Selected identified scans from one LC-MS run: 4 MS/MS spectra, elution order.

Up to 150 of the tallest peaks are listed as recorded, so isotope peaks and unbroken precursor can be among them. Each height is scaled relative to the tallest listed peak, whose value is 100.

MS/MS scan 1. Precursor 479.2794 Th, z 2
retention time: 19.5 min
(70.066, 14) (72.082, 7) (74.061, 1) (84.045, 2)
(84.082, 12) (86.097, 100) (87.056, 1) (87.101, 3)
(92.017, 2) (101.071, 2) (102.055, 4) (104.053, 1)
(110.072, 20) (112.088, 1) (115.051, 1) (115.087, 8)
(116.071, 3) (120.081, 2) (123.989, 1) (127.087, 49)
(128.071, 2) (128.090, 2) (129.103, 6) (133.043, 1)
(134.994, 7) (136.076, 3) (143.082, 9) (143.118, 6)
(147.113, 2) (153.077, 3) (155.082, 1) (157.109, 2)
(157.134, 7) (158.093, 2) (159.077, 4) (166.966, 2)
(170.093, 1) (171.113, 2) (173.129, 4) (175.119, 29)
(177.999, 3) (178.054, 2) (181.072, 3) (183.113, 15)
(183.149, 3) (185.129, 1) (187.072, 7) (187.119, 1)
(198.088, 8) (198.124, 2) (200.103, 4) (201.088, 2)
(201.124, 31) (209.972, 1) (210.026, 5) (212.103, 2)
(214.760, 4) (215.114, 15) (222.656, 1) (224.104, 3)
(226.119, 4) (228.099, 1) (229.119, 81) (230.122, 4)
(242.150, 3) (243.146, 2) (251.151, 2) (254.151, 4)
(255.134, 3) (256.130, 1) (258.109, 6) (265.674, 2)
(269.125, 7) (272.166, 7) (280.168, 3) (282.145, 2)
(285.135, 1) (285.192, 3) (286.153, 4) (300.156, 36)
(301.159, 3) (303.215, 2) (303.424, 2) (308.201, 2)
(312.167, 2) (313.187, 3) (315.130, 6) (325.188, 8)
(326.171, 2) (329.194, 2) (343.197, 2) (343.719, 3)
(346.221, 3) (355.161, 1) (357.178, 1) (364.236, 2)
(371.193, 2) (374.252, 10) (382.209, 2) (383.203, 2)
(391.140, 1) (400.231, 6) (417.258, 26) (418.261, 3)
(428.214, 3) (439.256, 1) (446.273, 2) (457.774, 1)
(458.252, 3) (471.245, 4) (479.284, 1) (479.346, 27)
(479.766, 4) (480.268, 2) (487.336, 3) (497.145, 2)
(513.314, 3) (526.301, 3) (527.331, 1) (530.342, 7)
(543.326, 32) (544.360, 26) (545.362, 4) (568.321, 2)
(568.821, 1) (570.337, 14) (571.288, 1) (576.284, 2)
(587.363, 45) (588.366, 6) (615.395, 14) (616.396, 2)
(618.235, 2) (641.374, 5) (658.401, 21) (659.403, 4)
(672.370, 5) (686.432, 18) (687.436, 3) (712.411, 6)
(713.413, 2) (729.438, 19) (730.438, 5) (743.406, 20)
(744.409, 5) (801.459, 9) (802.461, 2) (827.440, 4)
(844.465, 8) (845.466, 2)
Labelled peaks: y1 +R (175.119), y2 +K(+43.01) (346.221), y3 +A (417.258), y4 +I (530.342), y4^2+ (265.674), y5 +G (587.363), y6 +A (658.401), y7 +A (729.438), y8 +D (844.465), b2 +LD (229.119), b3 +A (300.156), b4 +A (371.193), b5 +G (428.214), y1-H2O (157.109), y1-NH3 (158.093), y2-NH3 (329.194), y3-NH3 (400.231), y4-NH3 (513.314), y5-NH3 (570.337), y6-NH3 (641.374), y7-NH3 (712.411), y8-NH3 (827.440), b3-H2O (282.145), a2 (201.124), a4 (343.197), int AA-CO (115.087), int AA (143.082), int GI-CO (143.118), int IA-CO (157.134), int DA-CO (159.077), int GI (171.113), int IA (185.129), int DA (187.072), int AAG (200.103), int AGI (242.150), int AK(+43.01) (243.146), int DAA (258.109), int AAGI (313.187), int DAAG (315.130), imm(L/I) (86.097), imm(R-NH3) (112.088), imm(L/I) 13C (87.101), b2 13C (230.122), b3 13C (301.159), y3 13C (418.261), y5 13C (588.366), y6 13C (659.403), y7-NH3 13C (713.413), y7 13C (730.438), y8 13C (845.466)
Suggested sequence: LDAAGIAK(+43.01)R
Reliability: 90%
Not ruled out: none

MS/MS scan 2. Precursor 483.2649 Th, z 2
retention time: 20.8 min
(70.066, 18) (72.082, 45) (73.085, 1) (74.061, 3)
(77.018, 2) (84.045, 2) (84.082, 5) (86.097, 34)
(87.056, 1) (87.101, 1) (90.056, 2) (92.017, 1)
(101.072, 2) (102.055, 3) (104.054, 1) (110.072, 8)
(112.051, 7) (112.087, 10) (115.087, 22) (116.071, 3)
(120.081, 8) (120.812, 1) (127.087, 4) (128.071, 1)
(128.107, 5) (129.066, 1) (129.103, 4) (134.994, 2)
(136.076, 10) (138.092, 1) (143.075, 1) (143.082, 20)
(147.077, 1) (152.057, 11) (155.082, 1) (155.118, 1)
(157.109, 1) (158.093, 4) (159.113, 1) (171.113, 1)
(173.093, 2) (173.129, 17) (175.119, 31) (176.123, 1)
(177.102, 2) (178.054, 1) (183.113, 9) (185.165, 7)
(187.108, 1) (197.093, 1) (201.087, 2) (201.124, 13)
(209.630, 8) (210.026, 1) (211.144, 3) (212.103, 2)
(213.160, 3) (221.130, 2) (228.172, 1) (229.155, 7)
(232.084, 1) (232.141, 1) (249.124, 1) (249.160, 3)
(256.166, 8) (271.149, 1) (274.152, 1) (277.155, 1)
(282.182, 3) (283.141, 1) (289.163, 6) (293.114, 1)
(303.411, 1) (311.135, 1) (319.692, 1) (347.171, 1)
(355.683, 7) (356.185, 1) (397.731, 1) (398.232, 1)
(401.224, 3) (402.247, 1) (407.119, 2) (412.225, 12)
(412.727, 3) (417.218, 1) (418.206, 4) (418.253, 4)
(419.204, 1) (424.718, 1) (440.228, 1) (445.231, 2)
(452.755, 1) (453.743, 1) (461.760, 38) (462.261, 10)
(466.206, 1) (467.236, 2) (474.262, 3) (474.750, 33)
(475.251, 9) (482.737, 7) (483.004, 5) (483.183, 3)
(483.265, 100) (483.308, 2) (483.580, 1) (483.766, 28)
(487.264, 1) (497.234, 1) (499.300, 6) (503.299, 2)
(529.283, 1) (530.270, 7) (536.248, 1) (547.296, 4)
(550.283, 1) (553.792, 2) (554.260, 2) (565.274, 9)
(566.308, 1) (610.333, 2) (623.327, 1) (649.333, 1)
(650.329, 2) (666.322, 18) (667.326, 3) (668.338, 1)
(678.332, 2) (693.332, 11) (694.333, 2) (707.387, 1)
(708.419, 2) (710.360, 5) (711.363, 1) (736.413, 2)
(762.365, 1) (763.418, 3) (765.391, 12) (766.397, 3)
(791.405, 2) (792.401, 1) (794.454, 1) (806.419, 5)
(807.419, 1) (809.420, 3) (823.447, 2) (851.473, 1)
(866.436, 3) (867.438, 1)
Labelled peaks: y1 +R (175.119), y3 +SR (418.253), y4 +E (547.296), y4^2+ (274.152), y5 +Y (710.360), y5^2+ (355.683), y6 +L (823.447), y6^2+ (412.225), b1 +(+43.01)-V (143.082), b2 +L (256.166), b6 (791.405), y1-H2O (157.109), y1-NH3 (158.093), y4-H2O (529.283), y5-NH3 (693.332), y5-NH3^2+ (347.171), y6-NH3 (806.419), a1 (115.087), a2 (228.172), p-H2O^2+ (474.262), p-NH3^2+ (474.750), p^2+ (483.265), int LY-CO (249.160), int LY (277.155), int YE (293.114), int YESR (536.248), imm(V) (72.082), imm(E-H2O) (84.045), imm(L/I) (86.097), imm(E) (102.055), imm(R-NH3) (112.087), imm(Y) (136.076), imm(V) 13C (73.085), imm(L/I) 13C (87.101), y1 13C (176.123), y5^2+ 13C (356.185), y6^2+ 13C (412.727), p-NH3^2+ 13C (475.251), p^2+ 13C (483.766), y5-NH3 13C (694.333), y5 13C (711.363), b6 13C (792.401), y6-NH3 13C (807.419)
Suggested sequence: (+43.01)-VLYESRR
Reliability: 85%
Not ruled out: none

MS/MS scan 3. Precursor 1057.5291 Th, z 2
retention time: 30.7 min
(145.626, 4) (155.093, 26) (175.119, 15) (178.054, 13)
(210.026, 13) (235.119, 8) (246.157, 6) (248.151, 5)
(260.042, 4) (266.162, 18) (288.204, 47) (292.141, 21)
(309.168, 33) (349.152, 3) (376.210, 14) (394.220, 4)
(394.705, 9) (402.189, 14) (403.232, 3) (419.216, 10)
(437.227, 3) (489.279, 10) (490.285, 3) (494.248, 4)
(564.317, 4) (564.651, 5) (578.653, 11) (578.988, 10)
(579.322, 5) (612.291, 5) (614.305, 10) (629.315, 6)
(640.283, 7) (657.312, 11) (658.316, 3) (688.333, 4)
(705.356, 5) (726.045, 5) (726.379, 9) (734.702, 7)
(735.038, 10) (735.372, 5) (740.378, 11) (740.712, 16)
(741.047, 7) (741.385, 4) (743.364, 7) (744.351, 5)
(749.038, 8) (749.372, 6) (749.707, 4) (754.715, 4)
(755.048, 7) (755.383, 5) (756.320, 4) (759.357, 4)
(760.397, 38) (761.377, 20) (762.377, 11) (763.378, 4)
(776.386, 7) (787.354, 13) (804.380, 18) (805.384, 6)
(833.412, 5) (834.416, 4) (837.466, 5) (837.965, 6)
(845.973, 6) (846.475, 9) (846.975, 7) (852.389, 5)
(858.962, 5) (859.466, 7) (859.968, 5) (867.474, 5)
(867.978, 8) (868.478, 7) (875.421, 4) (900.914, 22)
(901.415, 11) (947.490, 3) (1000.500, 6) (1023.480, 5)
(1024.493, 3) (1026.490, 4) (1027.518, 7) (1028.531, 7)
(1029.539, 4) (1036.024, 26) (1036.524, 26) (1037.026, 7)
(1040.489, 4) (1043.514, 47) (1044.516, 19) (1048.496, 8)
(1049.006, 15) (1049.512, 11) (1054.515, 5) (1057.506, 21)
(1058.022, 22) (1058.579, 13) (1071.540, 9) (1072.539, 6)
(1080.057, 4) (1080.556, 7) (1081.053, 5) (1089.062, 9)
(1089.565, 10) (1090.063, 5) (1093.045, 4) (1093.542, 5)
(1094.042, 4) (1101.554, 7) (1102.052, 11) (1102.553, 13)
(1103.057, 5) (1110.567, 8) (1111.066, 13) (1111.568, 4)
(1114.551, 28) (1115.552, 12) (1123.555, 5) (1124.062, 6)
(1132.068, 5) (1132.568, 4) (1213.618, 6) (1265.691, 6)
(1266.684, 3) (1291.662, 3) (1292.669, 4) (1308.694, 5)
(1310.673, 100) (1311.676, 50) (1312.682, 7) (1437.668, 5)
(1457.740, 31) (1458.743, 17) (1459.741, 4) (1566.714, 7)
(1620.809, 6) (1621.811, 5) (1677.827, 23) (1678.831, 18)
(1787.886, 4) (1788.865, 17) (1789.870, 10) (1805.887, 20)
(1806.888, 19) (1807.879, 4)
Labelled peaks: y1 +R (175.119), y2 +I (288.204), y3 +D (403.232), y6 +TQQ (760.397), y7 +D (875.421), y9 +PA (1043.514), y10 +A (1114.551), y11 +V (1213.618), y12 +P (1310.673), y13 +F (1457.740), y14 +Y (1620.809), y15 +G (1677.827), y16 +Q (1805.887), b2 +HK(+43.01) (309.168), b3 +Q (437.227), b4 +G (494.248), b5 +Y (657.312), b6 +F (804.380), b8 +PV (1000.500), b9 +A (1071.540), y6-NH3 (743.364), y9-NH3 (1026.490), y12-H2O (1292.669), y16-H2O (1787.886), y16-NH3 (1788.865), b2-NH3 (292.141), b3-H2O (419.216), b5-NH3 (640.283), b6-NH3 (787.354), b9-NH3 (1054.515), a5 (629.315), a6 (776.386), p-NH3^2+ (1049.006), int QGY (349.152), b5 13C (658.316), b6 13C (805.384), y9 13C (1044.516), p-NH3^2+ 13C (1049.512), b9 13C (1072.539), y10 13C (1115.552), y12 13C (1311.676), y12 13C2 (1312.682), y13 13C (1458.743), y13 13C2 (1459.741), y14 13C (1621.811), y15 13C (1678.831), y16-NH3 13C (1789.870), y16 13C (1806.888), y16 13C2 (1807.879)
Suggested sequence: HK(+43.01)QGYFPVAPADTQQDIR
Reliability: 85%
Not ruled out: (+43.01)-HKQGYFPVAPADTQQDIR (5%)

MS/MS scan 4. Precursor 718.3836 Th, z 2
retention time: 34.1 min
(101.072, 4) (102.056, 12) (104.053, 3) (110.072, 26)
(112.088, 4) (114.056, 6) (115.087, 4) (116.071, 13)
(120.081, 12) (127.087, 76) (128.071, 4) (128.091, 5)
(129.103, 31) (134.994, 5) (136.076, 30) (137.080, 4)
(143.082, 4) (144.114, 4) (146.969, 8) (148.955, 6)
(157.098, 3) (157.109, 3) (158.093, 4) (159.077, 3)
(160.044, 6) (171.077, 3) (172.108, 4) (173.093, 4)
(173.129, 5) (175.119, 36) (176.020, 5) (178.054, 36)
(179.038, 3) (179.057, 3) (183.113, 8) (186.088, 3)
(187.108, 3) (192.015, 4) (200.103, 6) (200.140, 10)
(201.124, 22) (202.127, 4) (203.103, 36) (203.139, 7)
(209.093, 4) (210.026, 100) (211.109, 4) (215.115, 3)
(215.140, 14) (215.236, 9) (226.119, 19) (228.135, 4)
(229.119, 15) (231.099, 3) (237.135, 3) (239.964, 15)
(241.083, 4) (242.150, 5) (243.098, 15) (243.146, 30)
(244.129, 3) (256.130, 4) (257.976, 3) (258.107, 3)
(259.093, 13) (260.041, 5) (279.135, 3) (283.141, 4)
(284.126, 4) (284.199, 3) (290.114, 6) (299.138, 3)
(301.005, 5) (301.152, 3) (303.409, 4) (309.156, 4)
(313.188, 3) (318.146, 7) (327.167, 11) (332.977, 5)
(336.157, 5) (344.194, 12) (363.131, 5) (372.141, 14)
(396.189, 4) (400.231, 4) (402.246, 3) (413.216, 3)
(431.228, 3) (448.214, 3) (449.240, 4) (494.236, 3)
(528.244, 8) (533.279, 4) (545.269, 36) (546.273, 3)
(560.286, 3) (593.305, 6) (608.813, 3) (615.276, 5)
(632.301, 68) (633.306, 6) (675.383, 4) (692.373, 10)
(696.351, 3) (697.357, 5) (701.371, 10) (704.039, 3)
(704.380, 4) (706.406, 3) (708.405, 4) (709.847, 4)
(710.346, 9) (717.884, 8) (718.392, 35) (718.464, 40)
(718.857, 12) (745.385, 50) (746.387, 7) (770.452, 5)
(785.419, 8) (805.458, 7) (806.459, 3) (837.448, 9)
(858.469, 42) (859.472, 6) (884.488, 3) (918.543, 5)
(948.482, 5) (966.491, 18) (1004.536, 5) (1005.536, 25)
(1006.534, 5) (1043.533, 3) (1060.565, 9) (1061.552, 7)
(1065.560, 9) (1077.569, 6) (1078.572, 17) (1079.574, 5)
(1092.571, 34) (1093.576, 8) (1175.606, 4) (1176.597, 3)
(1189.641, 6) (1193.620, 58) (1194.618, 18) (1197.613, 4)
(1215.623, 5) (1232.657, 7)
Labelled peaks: y1 +R (175.119), y4 +GSE (448.214), y5 +P (545.269), y6 +S (632.301), y7 +I (745.385), y8 +L (858.469), y9 +F (1005.536), y10 +S (1092.571), y11 +T (1193.620), b2 +AK(+43.01) (243.146), b3 +T (344.194), b4 +S (431.228), y1-H2O (157.109), y1-NH3 (158.093), y5-NH3 (528.244), y6-NH3 (615.276), y11-H2O (1175.606), b2-NH3 (226.119), b3-NH3 (327.167), b4-H2O (413.216), b5-H2O (560.286), int TSF-H2O (318.146), int TSF (336.157), int TSFL (449.240), imm(E) (102.056), imm(R-NH3) (112.088), imm(F) (120.081), y5 13C (546.273), y6 13C (633.306), y7 13C (746.387), y8 13C (859.472), y9 13C (1006.534), y10 13C (1093.576), y11 13C (1194.618)
Suggested sequence: AK(+43.01)TSFLISPGSER
Reliability: 85%
Not ruled out: (+43.01)-AKTSFLISPGSER (5%)

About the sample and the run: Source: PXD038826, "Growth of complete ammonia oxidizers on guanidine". Organism of origin: Candidatus Nitrospira inopinata. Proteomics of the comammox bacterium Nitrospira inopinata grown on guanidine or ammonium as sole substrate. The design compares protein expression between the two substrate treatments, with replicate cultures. Cells lysed in urea/thiourea, reduced with DTT, alkylated with iodoacetamide, trypsin digested, desalted on C18 ZipTips; nanoLC-MS on Q Exactive HF, Orbitrap MS 350-1550 m/z at 120,000 resolution. enzyme=trypsin. Measured on Q Exactive HF (HCD).